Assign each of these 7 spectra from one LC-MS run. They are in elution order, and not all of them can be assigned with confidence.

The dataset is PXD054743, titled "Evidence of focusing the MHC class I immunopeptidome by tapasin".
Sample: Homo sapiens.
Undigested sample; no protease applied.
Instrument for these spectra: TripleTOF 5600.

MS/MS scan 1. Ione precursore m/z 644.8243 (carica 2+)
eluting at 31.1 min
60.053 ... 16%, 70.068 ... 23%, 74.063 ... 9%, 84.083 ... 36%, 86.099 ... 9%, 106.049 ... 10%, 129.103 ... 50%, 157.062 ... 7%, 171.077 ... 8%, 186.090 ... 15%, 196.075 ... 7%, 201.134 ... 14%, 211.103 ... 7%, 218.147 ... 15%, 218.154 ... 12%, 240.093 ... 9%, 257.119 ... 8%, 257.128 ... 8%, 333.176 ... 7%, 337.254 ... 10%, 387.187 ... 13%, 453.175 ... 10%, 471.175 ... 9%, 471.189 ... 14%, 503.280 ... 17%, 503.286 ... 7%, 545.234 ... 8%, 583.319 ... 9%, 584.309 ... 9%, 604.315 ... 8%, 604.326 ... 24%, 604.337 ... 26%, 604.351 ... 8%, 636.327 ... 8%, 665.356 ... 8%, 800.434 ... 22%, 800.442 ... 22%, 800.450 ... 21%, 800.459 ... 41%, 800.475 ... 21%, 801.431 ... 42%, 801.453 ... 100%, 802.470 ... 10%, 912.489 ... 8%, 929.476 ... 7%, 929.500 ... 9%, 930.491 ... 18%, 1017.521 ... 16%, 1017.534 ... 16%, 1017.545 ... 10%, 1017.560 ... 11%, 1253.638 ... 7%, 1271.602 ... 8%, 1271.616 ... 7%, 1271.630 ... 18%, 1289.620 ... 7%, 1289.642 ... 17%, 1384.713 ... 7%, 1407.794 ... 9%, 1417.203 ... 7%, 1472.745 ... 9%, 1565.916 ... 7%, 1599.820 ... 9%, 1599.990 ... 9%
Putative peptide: not identified

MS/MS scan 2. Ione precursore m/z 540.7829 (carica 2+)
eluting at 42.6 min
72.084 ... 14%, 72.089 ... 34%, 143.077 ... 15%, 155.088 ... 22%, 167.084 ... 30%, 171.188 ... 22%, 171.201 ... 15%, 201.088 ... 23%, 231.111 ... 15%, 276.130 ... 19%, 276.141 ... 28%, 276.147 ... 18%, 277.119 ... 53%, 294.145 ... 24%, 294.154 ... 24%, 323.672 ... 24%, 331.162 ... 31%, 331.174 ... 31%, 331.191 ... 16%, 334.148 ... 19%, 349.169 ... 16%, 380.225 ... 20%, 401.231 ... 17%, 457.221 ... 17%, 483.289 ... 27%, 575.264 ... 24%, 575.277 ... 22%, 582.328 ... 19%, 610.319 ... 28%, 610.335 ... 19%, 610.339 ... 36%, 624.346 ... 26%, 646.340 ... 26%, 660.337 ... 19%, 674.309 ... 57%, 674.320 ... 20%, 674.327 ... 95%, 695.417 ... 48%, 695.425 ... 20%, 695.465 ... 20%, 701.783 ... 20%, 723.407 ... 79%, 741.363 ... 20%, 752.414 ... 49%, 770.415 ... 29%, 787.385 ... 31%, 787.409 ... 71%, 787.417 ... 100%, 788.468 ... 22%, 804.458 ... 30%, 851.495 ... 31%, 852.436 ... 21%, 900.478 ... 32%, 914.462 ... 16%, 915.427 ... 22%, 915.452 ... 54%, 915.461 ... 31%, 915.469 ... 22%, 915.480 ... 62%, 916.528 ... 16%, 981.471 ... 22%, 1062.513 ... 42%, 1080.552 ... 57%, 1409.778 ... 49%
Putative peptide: VEM(+15.99)RAALQF (prob. 0.90)
Peak labels:
| m/z | ion |
|---|---|
| 277.119 | y(2)-NH3 |
| 294.145 | y(2) |
| 674.327 | b(6) |
| 787.417 | b(7) |
| 852.436 | y(7) |
| 915.469 | b(8) |
| 981.471 | y(8) |
| 1080.552 | precursor |

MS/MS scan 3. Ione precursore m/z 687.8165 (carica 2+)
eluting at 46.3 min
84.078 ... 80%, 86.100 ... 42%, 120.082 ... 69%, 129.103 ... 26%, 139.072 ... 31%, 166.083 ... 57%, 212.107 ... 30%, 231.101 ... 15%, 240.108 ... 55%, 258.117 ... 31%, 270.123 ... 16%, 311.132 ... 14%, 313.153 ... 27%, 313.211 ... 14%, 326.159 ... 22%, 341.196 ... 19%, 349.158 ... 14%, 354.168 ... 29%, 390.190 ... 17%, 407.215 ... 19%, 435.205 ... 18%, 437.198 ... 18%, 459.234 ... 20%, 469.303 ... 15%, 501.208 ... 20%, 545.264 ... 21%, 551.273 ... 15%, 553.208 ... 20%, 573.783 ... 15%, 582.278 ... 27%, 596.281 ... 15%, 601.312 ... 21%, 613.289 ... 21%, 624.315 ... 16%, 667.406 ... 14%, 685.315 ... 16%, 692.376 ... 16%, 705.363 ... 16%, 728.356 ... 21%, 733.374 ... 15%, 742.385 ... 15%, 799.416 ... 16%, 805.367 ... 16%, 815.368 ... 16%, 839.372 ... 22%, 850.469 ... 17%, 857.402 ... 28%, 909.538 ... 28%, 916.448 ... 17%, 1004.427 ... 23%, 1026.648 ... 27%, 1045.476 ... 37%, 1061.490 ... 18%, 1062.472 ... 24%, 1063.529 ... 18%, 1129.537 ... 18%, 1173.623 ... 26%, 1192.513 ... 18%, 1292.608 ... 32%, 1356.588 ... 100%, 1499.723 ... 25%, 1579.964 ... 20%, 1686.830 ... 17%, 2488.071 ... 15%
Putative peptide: QEIM(+15.99)EKGTEFF (prob. 0.90)
Peak labels:
| m/z | ion |
|---|---|
| 120.082 | imm. F |
| 166.083 | y(1) |
| 313.153 | y(2) |
| 354.168 | b(3)-NH3 |
| 728.356 | y(6) |
| 815.368 | b(7)-NH3 |
| 857.402 | y(7) |
| 1004.427 | y(8) |
| 1062.472 | b(9) |
| 1192.513 | b(10)-NH3 |

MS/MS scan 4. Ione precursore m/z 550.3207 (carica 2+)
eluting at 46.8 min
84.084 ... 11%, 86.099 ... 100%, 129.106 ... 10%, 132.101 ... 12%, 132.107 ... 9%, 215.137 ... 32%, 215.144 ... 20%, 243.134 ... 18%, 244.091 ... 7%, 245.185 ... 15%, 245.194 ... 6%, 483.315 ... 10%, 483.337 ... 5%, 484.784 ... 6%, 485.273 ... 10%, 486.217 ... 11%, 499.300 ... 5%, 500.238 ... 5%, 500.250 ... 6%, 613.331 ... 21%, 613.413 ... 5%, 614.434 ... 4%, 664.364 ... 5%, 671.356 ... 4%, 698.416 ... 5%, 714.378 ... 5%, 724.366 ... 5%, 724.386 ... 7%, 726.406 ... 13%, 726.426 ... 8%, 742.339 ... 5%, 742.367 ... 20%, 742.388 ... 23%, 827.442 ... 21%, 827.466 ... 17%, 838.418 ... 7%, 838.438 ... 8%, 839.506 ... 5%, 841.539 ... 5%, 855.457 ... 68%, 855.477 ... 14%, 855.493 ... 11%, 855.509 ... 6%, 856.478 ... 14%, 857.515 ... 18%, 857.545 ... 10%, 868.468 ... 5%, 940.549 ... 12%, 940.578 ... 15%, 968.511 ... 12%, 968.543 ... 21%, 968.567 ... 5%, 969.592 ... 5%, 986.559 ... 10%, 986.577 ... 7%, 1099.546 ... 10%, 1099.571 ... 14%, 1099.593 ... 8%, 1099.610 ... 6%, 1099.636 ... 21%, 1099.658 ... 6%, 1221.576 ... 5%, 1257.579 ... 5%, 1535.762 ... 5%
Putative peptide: LENEKGALLL (prob. 0.95)
Peak labels:
| m/z | ion |
|---|---|
| 86.099 | imm. L/I |
| 132.101 | y(1) |
| 215.137 | a(2) |
| 243.134 | b(2) |
| 244.091 | internal EN |
| 245.185 | y(2) |
| 485.273 | y(9)-NH3^2 |
| 486.217 | b(4) |
| 614.434 | y(6) |
| 714.378 | a(7) |
| 724.366 | b(7)-H2O |
| 726.426 | y(7)-NH3 |
| 742.367 | b(7) |
| 827.466 | a(8) |
| 838.438 | b(8)-NH3 |
| 839.506 | y(8)-H2O |
| 855.457 | b(8) |
| 857.515 | y(8) |
| 940.549 | a(9) |
| 968.543 | b(9) |
| 986.559 | y(9) |
| 1099.636 | precursor |

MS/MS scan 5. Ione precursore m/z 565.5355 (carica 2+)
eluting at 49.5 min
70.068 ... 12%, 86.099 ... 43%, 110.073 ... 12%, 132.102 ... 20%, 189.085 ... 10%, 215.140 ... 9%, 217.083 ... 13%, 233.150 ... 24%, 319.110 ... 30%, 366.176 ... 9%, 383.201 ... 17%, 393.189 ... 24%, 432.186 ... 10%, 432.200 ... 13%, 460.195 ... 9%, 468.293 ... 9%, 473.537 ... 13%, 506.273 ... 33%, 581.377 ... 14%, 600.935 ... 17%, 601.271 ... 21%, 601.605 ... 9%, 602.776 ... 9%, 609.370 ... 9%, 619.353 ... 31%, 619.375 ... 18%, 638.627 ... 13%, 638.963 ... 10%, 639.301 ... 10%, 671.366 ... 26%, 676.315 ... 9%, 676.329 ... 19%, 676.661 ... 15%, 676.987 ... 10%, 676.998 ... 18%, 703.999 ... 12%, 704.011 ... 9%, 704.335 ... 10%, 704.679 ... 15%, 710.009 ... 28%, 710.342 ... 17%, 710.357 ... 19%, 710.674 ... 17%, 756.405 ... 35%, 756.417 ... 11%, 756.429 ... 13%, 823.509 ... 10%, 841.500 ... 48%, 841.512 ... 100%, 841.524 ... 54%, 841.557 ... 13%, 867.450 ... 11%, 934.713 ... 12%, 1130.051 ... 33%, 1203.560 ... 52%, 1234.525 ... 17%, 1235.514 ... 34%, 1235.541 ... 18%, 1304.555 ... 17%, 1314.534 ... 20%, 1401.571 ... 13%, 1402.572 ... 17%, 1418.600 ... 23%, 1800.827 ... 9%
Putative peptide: no peptide assigned

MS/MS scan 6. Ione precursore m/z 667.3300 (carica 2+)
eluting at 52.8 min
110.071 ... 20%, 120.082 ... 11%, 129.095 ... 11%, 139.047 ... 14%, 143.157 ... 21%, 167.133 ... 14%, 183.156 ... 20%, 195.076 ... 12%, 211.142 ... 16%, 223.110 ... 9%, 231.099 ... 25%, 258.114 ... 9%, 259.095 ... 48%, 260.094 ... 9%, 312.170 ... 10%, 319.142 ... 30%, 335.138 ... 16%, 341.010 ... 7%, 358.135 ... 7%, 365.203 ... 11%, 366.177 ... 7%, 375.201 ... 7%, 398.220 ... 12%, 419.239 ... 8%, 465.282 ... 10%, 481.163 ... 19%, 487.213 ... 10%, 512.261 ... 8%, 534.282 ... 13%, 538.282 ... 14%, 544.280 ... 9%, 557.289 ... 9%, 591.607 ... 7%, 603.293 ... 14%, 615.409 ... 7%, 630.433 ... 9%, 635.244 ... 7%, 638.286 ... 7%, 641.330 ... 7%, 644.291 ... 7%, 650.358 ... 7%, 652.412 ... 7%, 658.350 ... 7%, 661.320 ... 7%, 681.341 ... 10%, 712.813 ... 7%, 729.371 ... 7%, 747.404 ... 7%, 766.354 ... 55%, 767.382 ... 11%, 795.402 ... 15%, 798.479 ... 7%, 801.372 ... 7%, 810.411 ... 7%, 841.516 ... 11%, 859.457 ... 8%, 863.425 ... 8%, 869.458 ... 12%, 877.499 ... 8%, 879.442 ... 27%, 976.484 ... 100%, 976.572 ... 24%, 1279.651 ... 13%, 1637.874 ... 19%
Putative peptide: EEVPLYGNLHY (prob. 0.98)
Peak labels:
| m/z | ion |
|---|---|
| 110.071 | imm. H |
| 231.099 | a(2) |
| 259.095 | b(2) |
| 319.142 | y(2) |
| 335.138 | internal YGN |
| 538.282 | y(9)^2 |
| 603.293 | y(5) |
| 766.354 | y(6) |
| 879.442 | y(7) |
| 976.484 | y(8) |

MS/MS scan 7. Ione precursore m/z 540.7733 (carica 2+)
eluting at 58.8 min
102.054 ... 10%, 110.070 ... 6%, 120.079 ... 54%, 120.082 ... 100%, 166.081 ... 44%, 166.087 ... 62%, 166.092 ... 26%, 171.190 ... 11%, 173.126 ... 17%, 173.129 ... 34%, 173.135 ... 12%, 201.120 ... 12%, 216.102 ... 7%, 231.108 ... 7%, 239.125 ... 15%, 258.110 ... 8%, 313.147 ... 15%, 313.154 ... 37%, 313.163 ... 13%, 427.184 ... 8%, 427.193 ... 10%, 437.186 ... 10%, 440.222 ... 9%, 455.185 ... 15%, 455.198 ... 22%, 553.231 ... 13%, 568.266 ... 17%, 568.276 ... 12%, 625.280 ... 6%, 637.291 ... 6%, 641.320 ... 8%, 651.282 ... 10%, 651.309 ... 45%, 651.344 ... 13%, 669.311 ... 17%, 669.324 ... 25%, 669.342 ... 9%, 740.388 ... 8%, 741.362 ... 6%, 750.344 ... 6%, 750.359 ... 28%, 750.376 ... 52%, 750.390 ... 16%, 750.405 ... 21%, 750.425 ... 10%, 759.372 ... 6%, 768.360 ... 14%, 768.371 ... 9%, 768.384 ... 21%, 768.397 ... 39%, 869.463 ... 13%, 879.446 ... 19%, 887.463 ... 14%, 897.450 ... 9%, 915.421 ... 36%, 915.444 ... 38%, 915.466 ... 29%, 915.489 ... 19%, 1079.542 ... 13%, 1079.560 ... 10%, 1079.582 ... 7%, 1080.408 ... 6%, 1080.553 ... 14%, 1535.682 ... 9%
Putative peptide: PNTVLENFF (prob. 0.25); TSEHLTVFF (prob. 0.20); SETHLTVFF (prob. 0.10)
Another sequence also explains some of the peaks.
Peak labels under the best match:
| m/z | ion |
|---|---|
| 102.054 | imm. E |
| 120.082 | imm. F |
| 166.087 | y(1) |
| 313.154 | b(3) |
| 427.193 | y(3) |
| 651.309 | y(5)-H2O |
| 669.324 | y(5) |
| 750.376 | b(7)-H2O |
| 768.384 | b(7) |
| 768.397 | y(6) |
| 887.463 | a(8) |
| 897.450 | b(8)-H2O |
| 915.466 | b(8) |